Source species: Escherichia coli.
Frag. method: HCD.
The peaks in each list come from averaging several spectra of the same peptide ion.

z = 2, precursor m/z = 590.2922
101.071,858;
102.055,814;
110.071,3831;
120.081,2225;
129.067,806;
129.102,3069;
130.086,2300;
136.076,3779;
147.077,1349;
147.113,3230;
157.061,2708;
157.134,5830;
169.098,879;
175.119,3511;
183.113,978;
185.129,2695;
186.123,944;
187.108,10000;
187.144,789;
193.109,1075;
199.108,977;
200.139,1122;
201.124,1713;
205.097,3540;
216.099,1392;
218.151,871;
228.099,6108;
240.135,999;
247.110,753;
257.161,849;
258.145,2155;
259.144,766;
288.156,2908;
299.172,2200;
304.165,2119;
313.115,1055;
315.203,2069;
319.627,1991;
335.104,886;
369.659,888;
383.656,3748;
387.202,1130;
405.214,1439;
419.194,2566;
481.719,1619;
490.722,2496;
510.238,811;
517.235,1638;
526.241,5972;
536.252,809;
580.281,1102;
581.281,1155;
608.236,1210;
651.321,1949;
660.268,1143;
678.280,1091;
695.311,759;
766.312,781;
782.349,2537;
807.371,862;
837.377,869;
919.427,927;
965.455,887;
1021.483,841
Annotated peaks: {"147.113": "y1 +K", "218.151": "y2 +A", "315.203": "y3 +P", "695.311": "y6 +D(+37.96)QV", "782.349": "y7 +S", "185.129": "b2 +AI", "299.172": "b3 +N", "766.312": "b7", "129.102": "y1-H2O", "130.086": "y1-NH3", "200.139": "y2-H2O", "201.124": "y2-NH3", "678.280": "y6-NH3", "157.134": "a2", "101.071": "immonium Q"}
Top hit: AINVSDQVPAK with a potassium ion in place of a proton (+37.956 Da) (unlocalised)
Match probability: 99%
Alternatives: none found
From protein: Bifunctional chorismate mutase/prephenate dehydratase (pheA, P0A9J8)
Taxon: Escherichia coli